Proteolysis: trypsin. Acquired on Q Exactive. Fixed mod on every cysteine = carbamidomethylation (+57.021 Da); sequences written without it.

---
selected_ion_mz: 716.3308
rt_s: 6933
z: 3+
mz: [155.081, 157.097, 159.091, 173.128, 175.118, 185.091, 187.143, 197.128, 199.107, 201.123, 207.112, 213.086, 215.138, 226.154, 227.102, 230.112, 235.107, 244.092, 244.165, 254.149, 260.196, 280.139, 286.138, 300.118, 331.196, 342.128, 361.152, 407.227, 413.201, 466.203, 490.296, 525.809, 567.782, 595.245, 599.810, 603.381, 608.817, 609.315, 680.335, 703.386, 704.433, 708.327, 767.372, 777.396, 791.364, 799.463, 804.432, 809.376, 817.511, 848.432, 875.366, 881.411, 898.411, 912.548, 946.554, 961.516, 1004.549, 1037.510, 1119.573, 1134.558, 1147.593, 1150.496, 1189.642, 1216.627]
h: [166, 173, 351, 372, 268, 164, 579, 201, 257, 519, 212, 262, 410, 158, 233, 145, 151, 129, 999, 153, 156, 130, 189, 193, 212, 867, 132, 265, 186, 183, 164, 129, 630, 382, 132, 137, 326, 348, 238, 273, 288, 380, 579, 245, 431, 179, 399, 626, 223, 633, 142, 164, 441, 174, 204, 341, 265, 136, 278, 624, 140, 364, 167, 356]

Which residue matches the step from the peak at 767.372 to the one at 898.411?
The gap equals 131.039 and corresponds to methionine (M), which has a residue mass of 131.040.

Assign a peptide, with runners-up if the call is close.
AAHGEEITPEDVMSAAMYPK, probability 0.99

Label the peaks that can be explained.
{"226.154": "y2-H2O", "230.112": "internal-SAA", "244.165": "y2", "280.139": "b3", "342.128": "internal-PED", "361.152": "internal-MSAA", "407.227": "y3", "466.203": "b5", "595.245": "b6", "680.335": "y6", "708.327": "b7", "767.372": "y7", "791.364": "b8-H2O", "809.376": "b8", "898.411": "y8", "1150.496": "b11"}

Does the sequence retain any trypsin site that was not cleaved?
No missed sites.